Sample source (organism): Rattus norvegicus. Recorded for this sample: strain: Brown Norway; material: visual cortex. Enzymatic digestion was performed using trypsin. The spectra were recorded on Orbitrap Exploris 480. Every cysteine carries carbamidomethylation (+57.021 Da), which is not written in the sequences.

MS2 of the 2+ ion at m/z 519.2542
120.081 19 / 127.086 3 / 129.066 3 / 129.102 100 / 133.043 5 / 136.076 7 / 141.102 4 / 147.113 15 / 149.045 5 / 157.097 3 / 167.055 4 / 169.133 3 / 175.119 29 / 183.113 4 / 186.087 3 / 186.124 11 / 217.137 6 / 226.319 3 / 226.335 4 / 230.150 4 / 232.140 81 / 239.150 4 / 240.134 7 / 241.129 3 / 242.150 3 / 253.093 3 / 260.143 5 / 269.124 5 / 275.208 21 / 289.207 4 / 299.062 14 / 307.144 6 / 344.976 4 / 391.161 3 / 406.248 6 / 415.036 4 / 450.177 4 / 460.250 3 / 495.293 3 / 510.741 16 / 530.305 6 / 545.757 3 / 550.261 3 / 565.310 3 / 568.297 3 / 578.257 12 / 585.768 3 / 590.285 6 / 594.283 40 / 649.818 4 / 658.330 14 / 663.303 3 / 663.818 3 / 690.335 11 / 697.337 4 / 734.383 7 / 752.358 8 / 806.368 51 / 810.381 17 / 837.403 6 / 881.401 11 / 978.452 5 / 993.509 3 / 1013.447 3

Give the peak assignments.
175.119 -> y1 +R, 232.140 -> y2 +G, 460.250 -> y4 +ID, 752.358 -> y6 +YE, 881.401 -> y7 +E, 578.257 -> b4, 806.368 -> b6 +ID, 269.124 -> b2-NH3, 550.261 -> a4, 510.741 -> prec-NH3 2+, 136.076 -> imm. Y

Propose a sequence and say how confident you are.
- REYEIDGR [99%]